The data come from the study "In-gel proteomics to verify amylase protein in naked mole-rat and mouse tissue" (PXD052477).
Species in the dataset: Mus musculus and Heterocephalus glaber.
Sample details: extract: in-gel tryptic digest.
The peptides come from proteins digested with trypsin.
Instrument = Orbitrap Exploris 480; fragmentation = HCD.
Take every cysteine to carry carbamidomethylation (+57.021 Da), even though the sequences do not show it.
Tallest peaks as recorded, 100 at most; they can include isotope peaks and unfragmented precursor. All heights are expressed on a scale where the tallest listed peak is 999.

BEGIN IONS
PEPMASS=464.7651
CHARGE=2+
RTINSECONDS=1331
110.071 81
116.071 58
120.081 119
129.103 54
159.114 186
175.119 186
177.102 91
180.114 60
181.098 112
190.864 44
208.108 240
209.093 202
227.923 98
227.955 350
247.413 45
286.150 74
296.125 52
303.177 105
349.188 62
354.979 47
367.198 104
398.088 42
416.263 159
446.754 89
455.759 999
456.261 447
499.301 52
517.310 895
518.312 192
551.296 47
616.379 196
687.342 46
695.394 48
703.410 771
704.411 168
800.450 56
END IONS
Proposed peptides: {"QPSVTLQR": "99%"}
PTMs: none
Mass error: +2.0 ppm
Cleavages seen: 6 of 7
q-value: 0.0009
Stretches of unproven order: Q1-P2
Matched peaks:
y1: 175.119
y2: 303.177
y3: 416.263
y4: 517.310
y5: 616.379
y6: 703.410
y2-NH3: 286.150
y4-H2O: 499.301
b2-H2O: 208.108
b2-NH3: 209.093
b3-NH3: 296.125
parent-H2O(2+): 455.759
parent-H2O(2+) isotope: 456.261
y4 isotope: 518.312
y6 isotope: 704.411